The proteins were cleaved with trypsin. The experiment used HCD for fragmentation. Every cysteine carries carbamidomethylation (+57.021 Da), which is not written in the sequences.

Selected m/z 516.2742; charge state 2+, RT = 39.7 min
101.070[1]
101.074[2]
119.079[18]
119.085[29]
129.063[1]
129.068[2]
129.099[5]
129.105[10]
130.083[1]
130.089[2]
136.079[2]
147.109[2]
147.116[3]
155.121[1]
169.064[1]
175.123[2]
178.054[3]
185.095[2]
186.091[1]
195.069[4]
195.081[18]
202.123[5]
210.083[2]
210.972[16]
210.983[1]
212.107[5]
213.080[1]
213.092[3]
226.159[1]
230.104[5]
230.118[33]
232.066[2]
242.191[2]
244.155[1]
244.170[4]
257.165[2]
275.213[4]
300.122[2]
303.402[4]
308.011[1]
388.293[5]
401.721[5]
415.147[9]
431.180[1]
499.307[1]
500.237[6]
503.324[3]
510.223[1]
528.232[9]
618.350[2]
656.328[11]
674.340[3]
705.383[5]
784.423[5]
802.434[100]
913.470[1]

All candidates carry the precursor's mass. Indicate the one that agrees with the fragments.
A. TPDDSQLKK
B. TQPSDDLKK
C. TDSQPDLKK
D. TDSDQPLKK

Answer: B
b and y ions that find a matching peak: 2 for A, 8 for B, 3 for C and 2 for D.

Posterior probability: 99%
Matched peaks:
802.434 y7+
230.118 b2+
656.328 internal-PSDDLK
528.232 internal-PSDDL
415.147 internal-PSDD
388.293 y3+
784.423 y7-H2O+
202.123 a2+
401.721 y7++
212.107 b2-H2O+
705.383 y6+
275.213 y2+
147.116 y1+
503.324 y4+
213.092 b2-NH3+
130.089 y1-NH3+
618.350 y5+
300.122 internal-PSD
185.095 internal-PS
431.180 internal-SDDL
913.470 y8-NH3+